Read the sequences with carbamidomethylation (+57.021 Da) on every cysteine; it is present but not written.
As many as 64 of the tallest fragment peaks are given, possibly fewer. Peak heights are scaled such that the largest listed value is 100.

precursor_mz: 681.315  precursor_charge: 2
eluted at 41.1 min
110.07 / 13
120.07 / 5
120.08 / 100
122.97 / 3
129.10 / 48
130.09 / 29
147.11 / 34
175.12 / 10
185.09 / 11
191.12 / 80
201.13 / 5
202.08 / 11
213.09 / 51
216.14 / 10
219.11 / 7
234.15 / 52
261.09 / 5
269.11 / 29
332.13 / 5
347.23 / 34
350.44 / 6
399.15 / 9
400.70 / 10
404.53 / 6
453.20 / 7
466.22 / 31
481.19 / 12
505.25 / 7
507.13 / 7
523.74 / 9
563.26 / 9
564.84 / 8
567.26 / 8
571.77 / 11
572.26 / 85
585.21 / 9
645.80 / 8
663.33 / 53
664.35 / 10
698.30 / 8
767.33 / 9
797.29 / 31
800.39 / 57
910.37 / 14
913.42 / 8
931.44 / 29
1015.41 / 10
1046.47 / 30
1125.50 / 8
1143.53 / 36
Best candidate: AFPDMHNSN(+0.98)ISK (0.55); alternatively AFPDMHN(+0.98)SNISK (0.45)
The peaks do not settle the modification site.
Neutral mass: 1360.615 Da
Annotated peaks (top candidate):
- F immonium, 120.08
- y10++, 572.26
- a2+, 191.12
- y7+, 800.39
- y6+, 663.33
- y2+, 234.15
- int(PD), 213.09
- y1-H2O+, 129.10
- y10+, 1143.53
- y3+, 347.23
- y1+, 147.11
- y8++, 466.22
- y9+, 1046.47
- y1-NH3+, 130.09
- y8+, 931.44
- int(MH), 269.11
- H immonium, 110.07
- int(PDMH), 481.19
- int(PD-CO), 185.09
- int(NS), 202.08
- y7++, 400.70
- y2-H2O+, 216.14
- b9+, 1015.41
- y10-H2O++, 563.26
- y9++, 523.74
- y8-H2O+, 913.42
- y11++, 645.80
- y10-H2O+, 1125.50
- b2+, 219.11
- int(IS), 201.13

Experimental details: Species sampled: Homo sapiens. Precursors were fragmented using HCD.